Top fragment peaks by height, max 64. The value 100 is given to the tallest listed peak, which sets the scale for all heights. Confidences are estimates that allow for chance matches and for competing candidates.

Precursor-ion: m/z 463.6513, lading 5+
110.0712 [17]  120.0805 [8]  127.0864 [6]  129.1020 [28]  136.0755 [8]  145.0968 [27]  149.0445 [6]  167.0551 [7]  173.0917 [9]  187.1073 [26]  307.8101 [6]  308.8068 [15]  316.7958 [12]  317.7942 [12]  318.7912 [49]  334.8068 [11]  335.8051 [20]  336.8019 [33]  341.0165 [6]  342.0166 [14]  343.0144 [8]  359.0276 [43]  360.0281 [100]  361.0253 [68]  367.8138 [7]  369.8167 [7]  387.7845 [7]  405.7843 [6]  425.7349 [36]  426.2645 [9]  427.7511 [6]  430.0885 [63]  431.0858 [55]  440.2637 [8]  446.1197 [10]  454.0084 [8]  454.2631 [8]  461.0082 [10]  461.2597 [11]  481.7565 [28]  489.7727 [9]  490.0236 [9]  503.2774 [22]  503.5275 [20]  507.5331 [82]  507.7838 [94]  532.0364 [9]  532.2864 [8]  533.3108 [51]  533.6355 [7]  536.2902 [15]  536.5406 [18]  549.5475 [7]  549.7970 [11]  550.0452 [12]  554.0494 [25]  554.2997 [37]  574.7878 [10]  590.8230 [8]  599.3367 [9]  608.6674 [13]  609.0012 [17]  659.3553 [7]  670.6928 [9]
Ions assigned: y2 (187.1073), y10(2+) (533.3108), y11(2+) (590.8230), y12(2+) (659.3553), b2 (173.0917), a2 (145.0968), H immonium (110.0712), F immonium (120.0805)
Match: TADHRFLRHDGRLVARPEPA - 90%
Modified residues: none
Mass error: -0.1 ppm
Intensity explained: 11%
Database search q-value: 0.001
Source protein: Fascin (FSCN1, Q16658)
Protein positions: 190-209
Taxon: Homo sapiens
Stretches of unproven order: T1-A2, D3-R8, G11-E18, P19-A20

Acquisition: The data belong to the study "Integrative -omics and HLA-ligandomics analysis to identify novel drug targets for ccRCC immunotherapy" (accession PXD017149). Taxon: Homo sapiens. Recorded for this sample: material: tumor tissue; clinical group: clear cell renal cell carcinoma; extract: HLA class II peptides (Tü39 and L243 immunoprecipitation). Prep note: protease digestion skipped. These are HCD spectra acquired on LTQ Orbitrap.